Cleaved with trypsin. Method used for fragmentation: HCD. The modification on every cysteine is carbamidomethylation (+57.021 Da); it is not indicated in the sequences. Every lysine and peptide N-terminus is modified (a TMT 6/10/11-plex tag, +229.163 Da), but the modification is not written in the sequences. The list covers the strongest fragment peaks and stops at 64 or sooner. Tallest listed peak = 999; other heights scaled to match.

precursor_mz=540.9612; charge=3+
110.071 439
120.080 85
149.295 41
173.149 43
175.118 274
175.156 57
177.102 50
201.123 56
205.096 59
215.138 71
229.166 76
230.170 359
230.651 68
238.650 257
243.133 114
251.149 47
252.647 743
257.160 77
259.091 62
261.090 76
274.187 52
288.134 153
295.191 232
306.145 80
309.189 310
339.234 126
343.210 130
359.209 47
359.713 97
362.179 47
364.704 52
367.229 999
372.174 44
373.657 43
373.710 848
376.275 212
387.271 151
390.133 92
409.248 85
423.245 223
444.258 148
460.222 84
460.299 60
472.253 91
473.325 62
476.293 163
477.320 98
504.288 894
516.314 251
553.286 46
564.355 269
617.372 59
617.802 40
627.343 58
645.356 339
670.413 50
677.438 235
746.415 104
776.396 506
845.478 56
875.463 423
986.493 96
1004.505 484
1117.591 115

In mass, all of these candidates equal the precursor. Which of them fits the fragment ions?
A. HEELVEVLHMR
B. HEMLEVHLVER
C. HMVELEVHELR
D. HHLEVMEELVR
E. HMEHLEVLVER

Choose D, HHLEVMEELVR.

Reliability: 99%
Identified fragments: y(1) = 175.12, y(2) = 274.19, y(3) = 387.27, y(4) = 516.31, y(5) = 645.36, y(6) = 776.40, y(7) = 875.46, y(8) = 1004.51, y(9) = 1117.59, b(1) = 367.23, b(2) = 504.29, b(2)(2+) = 252.65, b(3) = 617.37, b(3)(2+) = 309.19, b(4) = 746.42, b(4)(2+) = 373.71, b(5) = 845.48, b(5)(2+) = 423.25, b(7)(2+) = 553.29, b(8)(2+) = 617.80, y(2)-NH3 = 257.16, y(5)-H2O = 627.34, y(8)-H2O = 986.49, b(4)-H2O(2+) = 364.70, a(1) = 339.23, a(2) = 476.29, int LE-CO = 215.14, int LE = 243.13, int HL = 251.15, int EE = 259.09, int ME = 261.09, int EEL = 372.17, int MEE = 390.13, immonium H = 110.07, cleaved tag = 230.17